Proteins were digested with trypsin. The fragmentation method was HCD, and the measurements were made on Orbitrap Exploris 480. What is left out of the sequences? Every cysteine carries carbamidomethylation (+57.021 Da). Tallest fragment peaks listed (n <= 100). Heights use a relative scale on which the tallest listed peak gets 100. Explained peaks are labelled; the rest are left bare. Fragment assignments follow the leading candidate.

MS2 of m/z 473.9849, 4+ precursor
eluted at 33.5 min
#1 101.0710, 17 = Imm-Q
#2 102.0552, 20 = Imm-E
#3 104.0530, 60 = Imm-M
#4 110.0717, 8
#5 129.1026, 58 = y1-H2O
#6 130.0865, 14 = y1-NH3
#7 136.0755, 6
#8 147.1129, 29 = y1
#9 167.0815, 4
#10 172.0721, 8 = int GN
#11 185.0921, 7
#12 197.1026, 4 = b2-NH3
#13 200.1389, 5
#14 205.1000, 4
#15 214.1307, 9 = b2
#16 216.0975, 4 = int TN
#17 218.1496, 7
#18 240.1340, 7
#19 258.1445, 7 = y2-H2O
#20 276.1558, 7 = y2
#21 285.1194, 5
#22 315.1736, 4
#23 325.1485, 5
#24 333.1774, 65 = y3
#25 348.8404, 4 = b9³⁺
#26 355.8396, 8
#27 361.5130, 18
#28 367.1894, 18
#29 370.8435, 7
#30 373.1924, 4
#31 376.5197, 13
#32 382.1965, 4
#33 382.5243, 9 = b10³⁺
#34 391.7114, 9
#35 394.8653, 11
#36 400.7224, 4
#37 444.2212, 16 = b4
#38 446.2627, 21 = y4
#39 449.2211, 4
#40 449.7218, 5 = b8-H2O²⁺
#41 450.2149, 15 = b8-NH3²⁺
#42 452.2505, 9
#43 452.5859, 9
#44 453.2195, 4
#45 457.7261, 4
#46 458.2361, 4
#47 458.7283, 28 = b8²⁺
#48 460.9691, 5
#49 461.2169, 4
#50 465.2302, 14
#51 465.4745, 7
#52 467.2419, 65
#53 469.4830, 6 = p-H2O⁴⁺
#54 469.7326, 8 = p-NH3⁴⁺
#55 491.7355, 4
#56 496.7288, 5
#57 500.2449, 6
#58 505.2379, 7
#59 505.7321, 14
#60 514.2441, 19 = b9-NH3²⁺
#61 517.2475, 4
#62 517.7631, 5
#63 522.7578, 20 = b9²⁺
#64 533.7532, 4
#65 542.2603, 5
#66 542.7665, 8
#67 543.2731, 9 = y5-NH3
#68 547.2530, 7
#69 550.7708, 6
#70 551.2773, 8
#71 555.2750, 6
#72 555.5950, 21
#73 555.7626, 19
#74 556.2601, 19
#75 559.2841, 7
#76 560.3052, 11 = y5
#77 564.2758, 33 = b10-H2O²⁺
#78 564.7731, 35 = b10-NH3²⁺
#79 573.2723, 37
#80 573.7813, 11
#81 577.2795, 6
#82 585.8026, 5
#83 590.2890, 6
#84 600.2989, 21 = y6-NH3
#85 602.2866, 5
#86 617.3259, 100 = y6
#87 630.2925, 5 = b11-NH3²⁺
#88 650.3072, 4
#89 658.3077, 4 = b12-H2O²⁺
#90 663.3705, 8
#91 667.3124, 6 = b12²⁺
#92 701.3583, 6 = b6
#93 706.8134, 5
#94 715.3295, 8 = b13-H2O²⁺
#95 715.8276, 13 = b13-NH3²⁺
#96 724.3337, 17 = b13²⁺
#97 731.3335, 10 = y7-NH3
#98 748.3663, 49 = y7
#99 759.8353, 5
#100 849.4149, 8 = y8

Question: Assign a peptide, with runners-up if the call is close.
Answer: GRTEEKTNQTMGNIGEK
Probability: 0.99
Runners-up: none

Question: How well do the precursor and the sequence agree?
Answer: Using the theoretical m/z of 473.9837, one obtains an error of +2.5 ppm.

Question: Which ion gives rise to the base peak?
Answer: The peak at m/z 617.3259 is y6: the last 6 residues (GNIGEK), charge 1+.